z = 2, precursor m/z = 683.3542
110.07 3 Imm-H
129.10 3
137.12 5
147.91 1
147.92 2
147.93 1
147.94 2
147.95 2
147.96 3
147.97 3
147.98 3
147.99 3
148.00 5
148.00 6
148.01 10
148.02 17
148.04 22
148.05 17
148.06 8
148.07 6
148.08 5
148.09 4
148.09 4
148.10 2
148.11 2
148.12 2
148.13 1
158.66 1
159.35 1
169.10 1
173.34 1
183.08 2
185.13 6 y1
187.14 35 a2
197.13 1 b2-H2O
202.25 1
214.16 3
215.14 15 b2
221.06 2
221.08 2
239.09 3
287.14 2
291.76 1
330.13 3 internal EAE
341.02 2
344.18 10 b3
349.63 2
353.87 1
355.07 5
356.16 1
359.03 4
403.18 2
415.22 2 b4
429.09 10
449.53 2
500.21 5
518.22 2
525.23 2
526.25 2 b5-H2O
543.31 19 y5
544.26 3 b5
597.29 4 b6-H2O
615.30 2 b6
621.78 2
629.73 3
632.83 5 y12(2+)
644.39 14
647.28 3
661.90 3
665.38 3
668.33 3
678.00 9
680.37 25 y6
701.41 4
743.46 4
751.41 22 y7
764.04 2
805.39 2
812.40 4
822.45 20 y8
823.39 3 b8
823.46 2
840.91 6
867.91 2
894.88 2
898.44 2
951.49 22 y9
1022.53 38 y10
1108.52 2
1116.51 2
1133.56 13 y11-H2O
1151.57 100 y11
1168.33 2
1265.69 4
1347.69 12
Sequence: TIEAEAAHGTVTR[+10.0083] (firm)
Molecular formula: C50[13C]6H94N14[15N]4O21
Theoretical neutral mass: 1364.6924 Da
Precursor mass error: +1.1 ppm
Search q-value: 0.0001
Species: Homo sapiens
Order not shown by the fragments: G9-T12

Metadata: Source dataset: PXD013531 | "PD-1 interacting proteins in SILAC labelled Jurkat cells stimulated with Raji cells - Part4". Origin (species): Homo sapiens. Conditions of this sample: strain: Jurkat T cells with heavy-labelled Raji B cells; material: PD-1-OST affinity-purified complexes from cell lysate; extract: Strep-Tactin affinity purification. Digestion of the proteins employed trypsin. What were the spectra measured on? Orbitrap Fusion Lumos. Fragments with a clear isotope pattern were recalculated as singly charged ions.